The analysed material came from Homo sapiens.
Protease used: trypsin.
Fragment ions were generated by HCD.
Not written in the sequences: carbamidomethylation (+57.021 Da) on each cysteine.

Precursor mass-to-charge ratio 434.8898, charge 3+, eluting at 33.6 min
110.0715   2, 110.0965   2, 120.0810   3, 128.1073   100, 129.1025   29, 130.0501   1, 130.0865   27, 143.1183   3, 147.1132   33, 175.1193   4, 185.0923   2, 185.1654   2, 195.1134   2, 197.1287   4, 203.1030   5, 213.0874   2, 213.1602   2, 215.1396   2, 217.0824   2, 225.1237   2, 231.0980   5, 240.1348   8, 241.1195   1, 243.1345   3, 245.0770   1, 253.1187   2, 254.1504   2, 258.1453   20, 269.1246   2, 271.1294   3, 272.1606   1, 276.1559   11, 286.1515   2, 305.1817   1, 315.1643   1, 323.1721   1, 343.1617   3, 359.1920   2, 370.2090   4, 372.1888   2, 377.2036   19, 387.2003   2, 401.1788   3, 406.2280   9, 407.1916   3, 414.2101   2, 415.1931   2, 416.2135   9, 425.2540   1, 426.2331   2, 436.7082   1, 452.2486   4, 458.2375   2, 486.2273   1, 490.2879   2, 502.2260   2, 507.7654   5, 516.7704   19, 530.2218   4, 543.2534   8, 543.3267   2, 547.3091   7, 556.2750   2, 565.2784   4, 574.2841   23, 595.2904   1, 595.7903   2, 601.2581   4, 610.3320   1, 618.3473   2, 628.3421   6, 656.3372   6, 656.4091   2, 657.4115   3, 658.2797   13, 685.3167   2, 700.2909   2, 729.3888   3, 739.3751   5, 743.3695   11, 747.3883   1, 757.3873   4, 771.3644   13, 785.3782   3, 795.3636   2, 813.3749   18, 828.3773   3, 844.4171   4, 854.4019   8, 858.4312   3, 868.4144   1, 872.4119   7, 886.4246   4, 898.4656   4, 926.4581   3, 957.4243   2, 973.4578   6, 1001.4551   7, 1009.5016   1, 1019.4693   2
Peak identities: 128.1073 is a1 | 129.1025 is y1-H2O | 130.0865 is y1-NH3 | 147.1132 is y1 | 197.1287 is int IT-H2O | 203.1030 is int TE-CO | 213.0874 is int TE-H2O | 215.1396 is int IT | 217.0824 is int DE-CO | 231.0980 is int TE | 243.1345 is a2 | 245.0770 is int DE | 253.1187 is b2-H2O | 254.1504 is int GIT-H2O | 258.1453 is y2-H2O | 271.1294 is b2 | 272.1606 is int GIT | 276.1559 is y2 | 286.1515 is int ER | 343.1617 is b5^2 | 359.1920 is y3-H2O | 377.2036 is y3 | 401.1788 is int DER | 407.1916 is b7^2 | 414.2101 is int REAG | 415.1931 is int ERE | 452.2486 is y8^2 | 490.2879 is y4 | 507.7654 is y9-H2O^2 | 516.7704 is y9^2 | 530.2218 is int DERE | 547.3091 is y5 | 556.2750 is b4 | 565.2784 is y10-H2O^2 | 574.2841 is y10^2 | 618.3473 is y6 | 685.3167 is b5 | 747.3883 is y7 | 785.3782 is a7 | 795.3636 is b7-H2O | 813.3749 is b7 | 898.4656 is a8 | 926.4581 is b8 | 1009.5016 is b9-H2O
Suggested sequence: [+42.0106]-LDEREAGITEK - confident, 99%
Intensity explained: 65% | Protein: Triosephosphate isomerase (TPI1, P60174) | Protein positions: 132-142 | Species: Homo sapiens | Order not fixed by the main ion series: none